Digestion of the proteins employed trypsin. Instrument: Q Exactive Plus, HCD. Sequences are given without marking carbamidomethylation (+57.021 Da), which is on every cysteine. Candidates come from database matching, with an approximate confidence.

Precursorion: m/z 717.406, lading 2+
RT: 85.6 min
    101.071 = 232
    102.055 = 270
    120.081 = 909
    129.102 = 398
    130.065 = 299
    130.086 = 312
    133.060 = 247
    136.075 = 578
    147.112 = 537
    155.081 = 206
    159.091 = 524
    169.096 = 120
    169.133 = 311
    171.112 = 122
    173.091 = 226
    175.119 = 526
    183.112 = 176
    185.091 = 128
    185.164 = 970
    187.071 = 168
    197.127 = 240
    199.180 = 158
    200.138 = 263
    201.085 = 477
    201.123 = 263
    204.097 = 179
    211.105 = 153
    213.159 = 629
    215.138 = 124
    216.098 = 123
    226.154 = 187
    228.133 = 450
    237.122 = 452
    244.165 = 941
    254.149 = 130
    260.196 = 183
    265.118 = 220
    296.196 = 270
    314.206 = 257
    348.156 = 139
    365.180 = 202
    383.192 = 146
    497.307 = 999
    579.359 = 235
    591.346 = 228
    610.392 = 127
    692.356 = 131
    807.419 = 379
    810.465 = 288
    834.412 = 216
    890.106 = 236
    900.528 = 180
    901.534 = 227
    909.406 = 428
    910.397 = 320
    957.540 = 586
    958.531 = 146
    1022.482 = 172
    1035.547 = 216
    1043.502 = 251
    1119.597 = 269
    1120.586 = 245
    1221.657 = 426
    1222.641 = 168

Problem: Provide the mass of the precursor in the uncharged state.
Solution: It is 1432.797 Da, since (m/z − 1.00728) × 2 gives that value.

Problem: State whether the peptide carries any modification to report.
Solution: Negative.

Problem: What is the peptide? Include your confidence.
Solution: LVTYFEALPGVPK (0.99)

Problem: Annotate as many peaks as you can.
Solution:
m/z 102.06: Imm-E
m/z 120.08: Imm-F
m/z 129.10: y1-H2O
m/z 130.09: y1-NH3
m/z 136.08: Imm-Y
m/z 147.11: y1
m/z 155.08: int(PG)
m/z 169.13: int(VP-CO)
m/z 173.09: int(EA-CO)
m/z 183.11: int(VT-H2O)
m/z 185.16: a2
m/z 197.13: int(VP)
m/z 201.09: int(EA)
m/z 201.12: int(VT)
m/z 213.16: b2
m/z 226.15: y2-H2O
m/z 237.12: int(TY-CO)
m/z 244.17: y2
m/z 254.15: int(PGV)
m/z 265.12: int(TY)
m/z 296.20: b3-H2O
m/z 314.21: b3
m/z 348.16: int(FEA)
m/z 497.31: y5
m/z 610.39: y6
m/z 810.47: y8
m/z 957.54: y9
m/z 1120.59: y10
m/z 1221.66: y11

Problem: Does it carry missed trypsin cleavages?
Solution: None.

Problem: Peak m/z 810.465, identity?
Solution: m/z 810.465 = y8; the last 8 residues (EALPGVPK), charge 1+.

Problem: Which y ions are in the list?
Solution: y1, y2, y5, y6, y8, y9, y10 and y11.

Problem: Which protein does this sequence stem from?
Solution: ABC transporter domain-containing protein (AXG93_673s1320, A0A176WKS9), residues 1160 to 1172.